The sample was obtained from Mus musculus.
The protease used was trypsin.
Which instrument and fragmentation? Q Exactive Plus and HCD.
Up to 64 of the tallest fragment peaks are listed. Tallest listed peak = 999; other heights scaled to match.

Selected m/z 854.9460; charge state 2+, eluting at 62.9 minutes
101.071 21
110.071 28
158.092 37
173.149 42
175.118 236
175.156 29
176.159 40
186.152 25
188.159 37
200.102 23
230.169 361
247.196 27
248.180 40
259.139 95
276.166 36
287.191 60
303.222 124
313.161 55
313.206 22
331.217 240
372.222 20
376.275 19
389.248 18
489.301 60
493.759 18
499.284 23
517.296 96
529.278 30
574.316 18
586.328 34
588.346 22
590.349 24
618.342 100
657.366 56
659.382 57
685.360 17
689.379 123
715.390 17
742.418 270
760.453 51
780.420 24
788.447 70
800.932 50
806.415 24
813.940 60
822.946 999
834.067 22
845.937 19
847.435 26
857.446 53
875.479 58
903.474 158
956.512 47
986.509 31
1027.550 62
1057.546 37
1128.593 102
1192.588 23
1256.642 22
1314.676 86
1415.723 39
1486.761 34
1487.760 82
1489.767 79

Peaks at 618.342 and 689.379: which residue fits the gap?
That is a gap of 71.037, so it matches alanine (A) (residue mass 71.037).

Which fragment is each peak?
prec-CH4SO²⁺ = 822.946 | intact tag = 230.169 | y7-CH4SO = 742.418 | b1 = 331.217 | y1 = 175.118 | b6 = 903.474 | a1 = 303.222 | b4 = 689.379 | y11-CH4SO = 1128.593 | b3 = 618.342 | b2 = 517.296 | y2-NH3 = 259.139 | y12-CH4SO = 1314.676 | b5 = 788.447 | y10-CH4SO = 1027.550 | a2 = 489.301 | a6 = 875.479 | y6 = 659.382 | y8-CH4SO = 857.446 | a5 = 760.453 | y9-CH4SO = 956.512 | b11-H2O = 1415.723 | y1-NH3 = 158.092 | b8-CH4SO = 1057.546 | y2 = 276.166 | b7-CH4SO = 986.509 | a3 = 590.349 | y7 = 806.415 | b2-H2O = 499.284 | b9 = 1192.588 | y5 = 588.346 | b10-CH4SO = 1256.642 | imm Q = 101.071 | y3-NH3 = 372.222 | prec-H2O²⁺ = 845.937 | y3 = 389.248

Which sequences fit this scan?
[TMT6plex]-TWTAVDM[Oxidation]AAQITR - firm

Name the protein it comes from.
H-2 class I histocompatibility antigen, Q7 alpha chain (H2-Q7, P14429), residues 153 to 165 (not unique: other genes encoding it, 1).

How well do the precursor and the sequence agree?
Error -2.5 ppm vs. calculated m/z 854.9481.

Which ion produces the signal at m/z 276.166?
m/z 276.166 is y2: the last 2 residues (TR), charge 1+.